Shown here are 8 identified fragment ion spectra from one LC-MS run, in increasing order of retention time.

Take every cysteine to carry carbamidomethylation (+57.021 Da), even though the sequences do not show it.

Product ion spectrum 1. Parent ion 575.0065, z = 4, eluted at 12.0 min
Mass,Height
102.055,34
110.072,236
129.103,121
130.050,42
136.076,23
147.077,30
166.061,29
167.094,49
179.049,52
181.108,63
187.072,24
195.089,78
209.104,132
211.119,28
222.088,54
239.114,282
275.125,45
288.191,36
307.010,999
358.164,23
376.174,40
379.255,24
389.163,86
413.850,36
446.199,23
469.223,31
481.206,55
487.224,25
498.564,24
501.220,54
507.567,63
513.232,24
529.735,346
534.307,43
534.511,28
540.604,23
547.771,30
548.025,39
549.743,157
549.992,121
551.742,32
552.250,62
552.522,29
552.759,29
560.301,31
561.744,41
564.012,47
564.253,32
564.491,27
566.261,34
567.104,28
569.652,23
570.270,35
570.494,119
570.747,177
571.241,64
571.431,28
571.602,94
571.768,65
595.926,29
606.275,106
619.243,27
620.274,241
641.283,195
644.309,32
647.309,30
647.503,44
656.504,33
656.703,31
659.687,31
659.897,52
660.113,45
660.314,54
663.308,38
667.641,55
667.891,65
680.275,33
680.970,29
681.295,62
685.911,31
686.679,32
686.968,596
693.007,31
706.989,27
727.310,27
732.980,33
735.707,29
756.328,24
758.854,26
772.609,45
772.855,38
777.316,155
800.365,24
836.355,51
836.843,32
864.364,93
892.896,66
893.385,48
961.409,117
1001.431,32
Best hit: THHHLCCRHPPSPTRDEC [0.99]
Molecular formula: C92H141N35O29S3
Marked peaks: 102.055 = Imm-E, 110.072 = Imm-H, 179.049 = y1+, 211.119 = a2+, 239.114 = b2+, 275.125 = HH internal, 358.164 = b3-H2O+, 376.174 = b3+, 389.163 = y6++, 413.850 = b9+++, 446.199 = b10+++, 481.206 = y8++, 507.567 = b12+++, 513.232 = b4+, 529.735 = y9++, 549.743 = y17++++, 549.992 = y17++++ iso1, 551.742 = b8++, 570.494 = p-H2O++++, 570.747 = p-NH3++++, 620.274 = b9++, 641.283 = y15+++, 680.275 = y5+, 686.968 = y16+++, 706.989 = b17+++, 756.328 = y12++, 777.316 = y6+, 800.365 = b13-H2O++, 836.355 = y13++, 864.364 = y7+, 892.896 = y14++, 961.409 = y8+

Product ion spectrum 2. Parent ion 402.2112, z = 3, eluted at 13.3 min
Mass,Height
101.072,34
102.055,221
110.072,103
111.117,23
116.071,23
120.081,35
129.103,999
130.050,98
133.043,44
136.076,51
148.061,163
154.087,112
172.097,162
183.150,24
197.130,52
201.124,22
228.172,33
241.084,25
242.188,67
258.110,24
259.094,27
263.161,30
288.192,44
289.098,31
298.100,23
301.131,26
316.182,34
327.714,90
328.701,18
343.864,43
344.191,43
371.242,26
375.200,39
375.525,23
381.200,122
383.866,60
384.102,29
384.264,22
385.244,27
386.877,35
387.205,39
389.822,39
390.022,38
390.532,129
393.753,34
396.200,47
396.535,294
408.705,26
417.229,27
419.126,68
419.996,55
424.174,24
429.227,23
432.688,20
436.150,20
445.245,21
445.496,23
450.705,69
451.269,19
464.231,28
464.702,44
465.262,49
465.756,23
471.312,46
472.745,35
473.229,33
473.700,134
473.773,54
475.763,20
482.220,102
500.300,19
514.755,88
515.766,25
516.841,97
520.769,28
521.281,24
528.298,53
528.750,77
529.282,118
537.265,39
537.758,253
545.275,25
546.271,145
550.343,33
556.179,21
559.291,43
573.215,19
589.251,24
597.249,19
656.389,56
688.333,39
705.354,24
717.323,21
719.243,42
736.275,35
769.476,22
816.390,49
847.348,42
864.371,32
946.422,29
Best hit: LKVKYHCQE [0.99]
Molecular formula: C53H85N15O15S
Marked peaks: 101.072 = Imm-Q, 102.055 = Imm-E, 110.072 = Imm-H, 130.050 = y1-H2O+, 133.043 = Imm-C(cam), 136.076 = Imm-Y, 148.061 = y1+, 242.188 = b2+, 258.110 = y2-H2O+, 259.094 = y2-NH3+, 385.244 = b6++, 396.535 = p-NH3+++, 419.126 = y3-NH3+, 424.174 = y6-NH3++, 429.227 = KYH internal, 432.688 = y6++, 436.150 = y3+, 465.262 = b7++, 482.220 = y7++, 520.769 = b8-NH3++, 528.298 = VKYH internal, 529.282 = b8++, 537.265 = y8-H2O++, 537.758 = y8-NH3++, 546.271 = y8++, 556.179 = y4-NH3+, 573.215 = y4+, 719.243 = y5-NH3+, 736.275 = y5+, 769.476 = b6+, 847.348 = y6-NH3+, 864.371 = y6+, 946.422 = y7-NH3+

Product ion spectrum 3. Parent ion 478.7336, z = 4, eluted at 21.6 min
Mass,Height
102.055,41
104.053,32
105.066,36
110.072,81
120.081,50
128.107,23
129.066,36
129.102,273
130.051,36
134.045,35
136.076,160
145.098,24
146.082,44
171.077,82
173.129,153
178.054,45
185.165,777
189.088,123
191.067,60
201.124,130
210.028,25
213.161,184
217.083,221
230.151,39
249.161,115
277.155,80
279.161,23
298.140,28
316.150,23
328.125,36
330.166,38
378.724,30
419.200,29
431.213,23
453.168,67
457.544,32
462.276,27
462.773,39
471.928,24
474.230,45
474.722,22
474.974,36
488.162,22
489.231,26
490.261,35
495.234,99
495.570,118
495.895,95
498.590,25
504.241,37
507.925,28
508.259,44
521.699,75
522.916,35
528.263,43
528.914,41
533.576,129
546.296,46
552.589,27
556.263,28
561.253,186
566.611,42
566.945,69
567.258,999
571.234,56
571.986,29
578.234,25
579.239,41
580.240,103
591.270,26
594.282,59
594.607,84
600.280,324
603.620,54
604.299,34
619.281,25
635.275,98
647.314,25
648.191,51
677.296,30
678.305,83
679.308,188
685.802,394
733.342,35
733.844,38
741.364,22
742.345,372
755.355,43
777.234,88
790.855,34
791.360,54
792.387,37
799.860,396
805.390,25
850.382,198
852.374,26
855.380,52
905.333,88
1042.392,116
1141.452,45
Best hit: LVTDLTKVHKECCHGD [0.99]
Molecular formula: C79H130N24O27S2
Marked peaks: 102.055 = Imm-E, 110.072 = Imm-H, 134.045 = y1+, 173.129 = VT-CO internal, 185.165 = a2+, 189.088 = TD-CO internal, 191.067 = y2+, 201.124 = VT internal, 213.161 = b2+, 217.083 = TD internal, 230.151 = TK internal, 298.140 = VTD-H2O internal, 316.150 = VTD internal, 328.125 = y3+, 330.166 = TDL internal, 431.213 = TDLT internal, 453.168 = y7++, 457.544 = y11+++, 474.230 = p-H2O++++, 488.162 = y4+, 495.234 = y12+++, 495.570 = y12+++ iso1, 521.699 = y8++, 533.576 = y13+++, 567.258 = y14+++, 571.234 = y9++, 600.280 = y15+++, 635.275 = y10++, 648.191 = y5+, 677.296 = y11-NH3++, 685.802 = y11++, 733.342 = y12-H2O++, 733.844 = y12-NH3++, 742.345 = y12++, 777.234 = y6+, 790.855 = y13-H2O++, 791.360 = y13-H2O++ iso1, 799.860 = y13++, 850.382 = y14++, 905.333 = y7+, 1042.392 = y8+, 1141.452 = y9+

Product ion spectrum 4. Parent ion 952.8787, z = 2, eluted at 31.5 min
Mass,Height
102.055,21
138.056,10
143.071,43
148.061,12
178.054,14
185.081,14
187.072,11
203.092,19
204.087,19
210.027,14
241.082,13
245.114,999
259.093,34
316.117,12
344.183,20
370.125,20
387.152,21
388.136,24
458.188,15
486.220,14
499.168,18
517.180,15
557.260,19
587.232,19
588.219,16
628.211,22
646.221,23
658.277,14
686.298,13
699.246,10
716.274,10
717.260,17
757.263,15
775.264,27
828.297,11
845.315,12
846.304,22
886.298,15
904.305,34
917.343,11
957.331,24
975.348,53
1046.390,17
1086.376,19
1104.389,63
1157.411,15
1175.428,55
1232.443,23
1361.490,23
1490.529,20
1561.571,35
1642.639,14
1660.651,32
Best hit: EEEEEEEAEAGEEAVPE [0.99]
Molecular formula: C76H113N17O40
Marked peaks: 102.055 = a1+, 148.061 = y1+, 187.072 = GE internal, 241.082 = b2-H2O+, 245.114 = y2+, 259.093 = b2+, 316.117 = GEE internal, 344.183 = y3+, 370.125 = b3-H2O+, 387.152 = EAGE internal, 388.136 = b3+, 499.168 = b4-H2O+, 517.180 = b4+, 628.211 = b5-H2O+, 646.221 = b5+, 757.263 = b6-H2O+, 775.264 = b6+, 886.298 = b7-H2O+, 904.305 = b7+, 957.331 = b8-H2O+, 975.348 = b8+, 1086.376 = b9-H2O+, 1104.389 = b9+, 1157.411 = b10-H2O+, 1175.428 = b10+, 1232.443 = b11+, 1361.490 = b12+, 1490.529 = b13+, 1561.571 = b14+, 1642.639 = b15-H2O+, 1660.651 = b15+

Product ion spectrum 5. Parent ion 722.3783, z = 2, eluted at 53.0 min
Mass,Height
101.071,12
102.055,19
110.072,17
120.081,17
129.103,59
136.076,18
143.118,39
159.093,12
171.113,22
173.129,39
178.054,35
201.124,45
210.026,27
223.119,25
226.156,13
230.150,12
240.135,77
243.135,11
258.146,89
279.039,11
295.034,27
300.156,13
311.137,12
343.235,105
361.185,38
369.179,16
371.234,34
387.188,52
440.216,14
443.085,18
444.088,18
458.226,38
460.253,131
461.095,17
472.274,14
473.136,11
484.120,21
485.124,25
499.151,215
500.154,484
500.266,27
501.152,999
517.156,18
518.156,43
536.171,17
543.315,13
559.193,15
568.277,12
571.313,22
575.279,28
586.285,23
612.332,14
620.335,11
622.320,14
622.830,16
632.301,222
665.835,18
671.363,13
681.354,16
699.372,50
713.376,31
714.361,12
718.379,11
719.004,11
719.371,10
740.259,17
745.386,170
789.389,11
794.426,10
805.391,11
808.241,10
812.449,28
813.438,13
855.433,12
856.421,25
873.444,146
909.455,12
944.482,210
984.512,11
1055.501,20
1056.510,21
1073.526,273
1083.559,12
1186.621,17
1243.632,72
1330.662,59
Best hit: ISGIEAQLGDVRAD [0.99]
Molecular formula: C60H102N18O23
Marked peaks: 101.071 = Imm-Q, 102.055 = Imm-E, 143.118 = GI-CO internal, 171.113 = GI internal, 173.129 = a2+, 201.124 = b2+, 230.150 = a3+, 240.135 = b3-H2O+, 243.135 = IE internal, 258.146 = b3+, 300.156 = GIE internal, 343.235 = a4+, 361.185 = y3+, 371.234 = b4+, 387.188 = SGIE internal, 460.253 = y4+, 543.315 = a6+, 571.313 = b6+, 575.279 = y5+, 620.335 = b12++, 622.320 = y12++, 632.301 = y6+, 665.835 = y13++, 681.354 = b7-H2O+, 699.372 = b7+, 713.376 = p-H2O++, 745.386 = y7+, 812.449 = b8+, 855.433 = y8-H2O+, 856.421 = y8-NH3+, 873.444 = y8+, 944.482 = y9+, 984.512 = b10+, 1073.526 = y10+, 1243.632 = y12+, 1330.662 = y13+

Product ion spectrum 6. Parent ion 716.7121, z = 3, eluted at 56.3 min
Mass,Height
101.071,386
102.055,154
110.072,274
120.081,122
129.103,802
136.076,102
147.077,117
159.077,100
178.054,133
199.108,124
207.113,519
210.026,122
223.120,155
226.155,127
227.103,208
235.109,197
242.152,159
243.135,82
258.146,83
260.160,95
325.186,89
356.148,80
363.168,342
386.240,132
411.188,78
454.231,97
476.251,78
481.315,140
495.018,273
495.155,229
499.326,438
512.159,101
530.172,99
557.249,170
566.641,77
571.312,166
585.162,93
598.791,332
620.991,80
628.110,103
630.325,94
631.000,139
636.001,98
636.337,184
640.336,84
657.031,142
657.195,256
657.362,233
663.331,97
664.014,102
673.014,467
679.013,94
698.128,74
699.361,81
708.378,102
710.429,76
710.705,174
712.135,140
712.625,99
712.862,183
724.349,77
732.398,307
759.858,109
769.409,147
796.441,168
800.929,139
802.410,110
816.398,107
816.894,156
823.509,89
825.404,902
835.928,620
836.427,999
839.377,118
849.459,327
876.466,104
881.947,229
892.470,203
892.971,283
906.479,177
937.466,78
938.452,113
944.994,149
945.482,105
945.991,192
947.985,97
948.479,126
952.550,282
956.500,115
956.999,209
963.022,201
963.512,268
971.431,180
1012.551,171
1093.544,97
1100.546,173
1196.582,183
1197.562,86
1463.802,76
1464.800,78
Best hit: TGVKLPGGLEPKGELDCHQL [0.99]
Molecular formula: C93H154N26O30S
Marked peaks: 101.071 = Imm-Q, 102.055 = Imm-E, 110.072 = Imm-H, 159.077 = b2+, 242.152 = y2-H2O+, 243.135 = y2-NH3+, 258.146 = b3+, 260.160 = y2+, 325.186 = LPGG internal, 386.240 = b4+, 454.231 = PGGLE internal, 481.315 = b5-H2O+, 499.326 = b5+, 557.249 = y4+, 598.791 = y10++, 631.000 = y17+++, 640.336 = PKGELD internal, 710.429 = b8+, 710.705 = p-H2O+++, 796.441 = b16++, 816.398 = y15-H2O++, 816.894 = y15-NH3++, 823.509 = b9+, 825.404 = y15++, 876.466 = b17++, 881.947 = y16++, 944.994 = b18++, 945.991 = y17++, 952.550 = b10+, 971.431 = y8+, 1196.582 = y10+

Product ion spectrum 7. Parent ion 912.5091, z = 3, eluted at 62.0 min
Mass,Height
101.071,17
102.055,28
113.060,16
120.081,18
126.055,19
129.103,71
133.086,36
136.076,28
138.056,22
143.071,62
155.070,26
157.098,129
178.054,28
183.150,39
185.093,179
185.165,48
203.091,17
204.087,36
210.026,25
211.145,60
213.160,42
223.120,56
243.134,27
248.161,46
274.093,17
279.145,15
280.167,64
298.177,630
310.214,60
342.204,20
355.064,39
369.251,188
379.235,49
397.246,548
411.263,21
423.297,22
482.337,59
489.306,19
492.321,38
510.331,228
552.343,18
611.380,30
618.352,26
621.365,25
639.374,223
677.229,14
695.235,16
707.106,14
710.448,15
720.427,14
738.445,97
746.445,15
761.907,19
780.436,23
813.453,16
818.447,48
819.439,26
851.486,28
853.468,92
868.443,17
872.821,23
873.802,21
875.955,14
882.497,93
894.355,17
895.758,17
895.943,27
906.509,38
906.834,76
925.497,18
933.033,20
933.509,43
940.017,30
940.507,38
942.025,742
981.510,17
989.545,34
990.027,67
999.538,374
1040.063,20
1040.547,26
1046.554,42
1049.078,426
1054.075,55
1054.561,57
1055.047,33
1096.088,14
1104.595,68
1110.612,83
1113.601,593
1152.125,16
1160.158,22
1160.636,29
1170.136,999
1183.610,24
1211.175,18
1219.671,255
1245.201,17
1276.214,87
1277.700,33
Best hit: SPLVLEVDPNIQAVRTQEKEQIKT [0.99]
Molecular formula: C119H203N33O40
Marked peaks: 101.071 = Imm-Q, 102.055 = y1-H2O+, 157.098 = a2+, 183.150 = PL-CO internal, 185.093 = b2+, 185.165 = LV-CO internal, 211.145 = PL internal, 213.160 = LV internal, 243.134 = LE internal, 248.161 = y2+, 280.167 = b3-H2O+, 298.177 = b3+, 310.214 = PLV internal, 342.204 = VLE internal, 369.251 = a4+, 379.235 = b4-H2O+, 397.246 = b4+, 423.297 = PLVL internal, 482.337 = a5+, 489.306 = y4+, 492.321 = b5-H2O+, 510.331 = b5+, 552.343 = PLVLE internal, 611.380 = a6+, 618.352 = y5+, 621.365 = b6-H2O+, 639.374 = b6+, 710.448 = a7+, 720.427 = b7-H2O+, 738.445 = b7+, 746.445 = y6+, 813.453 = y21+++, 853.468 = b8+, 906.509 = p-H2O+++, 906.834 = p-NH3+++, 933.509 = y16-NH3++, 942.025 = y16++, 999.538 = y17++, 1040.063 = y18-H2O++, 1046.554 = b10-H2O+, 1049.078 = y18++, 1104.595 = y9+, 1113.601 = y19++, 1170.136 = y20++, 1219.671 = y21++, 1276.214 = y22++

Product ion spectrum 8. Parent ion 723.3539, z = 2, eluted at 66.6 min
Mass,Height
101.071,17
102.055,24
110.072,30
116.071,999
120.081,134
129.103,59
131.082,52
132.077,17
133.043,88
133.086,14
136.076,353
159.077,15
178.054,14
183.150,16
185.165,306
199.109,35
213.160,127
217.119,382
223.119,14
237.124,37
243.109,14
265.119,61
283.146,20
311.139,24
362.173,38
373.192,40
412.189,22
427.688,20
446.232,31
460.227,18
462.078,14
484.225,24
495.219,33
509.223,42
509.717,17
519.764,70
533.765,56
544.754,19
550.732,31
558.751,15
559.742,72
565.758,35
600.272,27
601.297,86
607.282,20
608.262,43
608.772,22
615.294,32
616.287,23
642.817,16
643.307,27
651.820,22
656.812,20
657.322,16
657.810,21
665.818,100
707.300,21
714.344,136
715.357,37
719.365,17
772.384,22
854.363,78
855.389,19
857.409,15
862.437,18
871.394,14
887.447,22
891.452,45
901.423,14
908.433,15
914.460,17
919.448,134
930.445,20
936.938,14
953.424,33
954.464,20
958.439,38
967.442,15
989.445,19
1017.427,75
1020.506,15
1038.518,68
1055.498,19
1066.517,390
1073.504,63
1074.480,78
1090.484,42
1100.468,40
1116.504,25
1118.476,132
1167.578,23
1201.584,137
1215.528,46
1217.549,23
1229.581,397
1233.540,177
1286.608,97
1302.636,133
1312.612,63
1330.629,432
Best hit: LVCGERGFFYTP [0.99]
Molecular formula: C67H96N16O18S
Marked peaks: 102.055 = Imm-E, 116.071 = y1+, 120.081 = Imm-F, 133.043 = Imm-C(cam), 136.076 = Imm-Y, 185.165 = a2+, 199.109 = y2-H2O+, 213.160 = b2+, 217.119 = y2+, 237.124 = YT-CO internal, 265.119 = YT internal, 283.146 = FY-CO internal, 311.139 = FY internal, 362.173 = y3-H2O+, 373.192 = b3+, 412.189 = FYT internal, 460.227 = b8++, 533.765 = b9++, 608.262 = y10-H2O++, 615.294 = b10++, 656.812 = b11-H2O++, 665.818 = b11++, 714.344 = p-H2O++, 715.357 = b6+, 772.384 = b7+, 887.447 = y7+, 891.452 = a8+, 919.448 = b8+, 1038.518 = a9+, 1055.498 = y9-H2O+, 1066.517 = b9+, 1073.504 = y9+, 1201.584 = a10+, 1215.528 = y10-H2O+, 1229.581 = b10+, 1233.540 = y10+, 1302.636 = a11+, 1312.612 = b11-H2O+, 1330.629 = b11+

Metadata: Species of origin: Homo sapiens. Recorded for this sample: genotype: wild type. Digestion enzyme: none used. Measured on Orbitrap Exploris 480.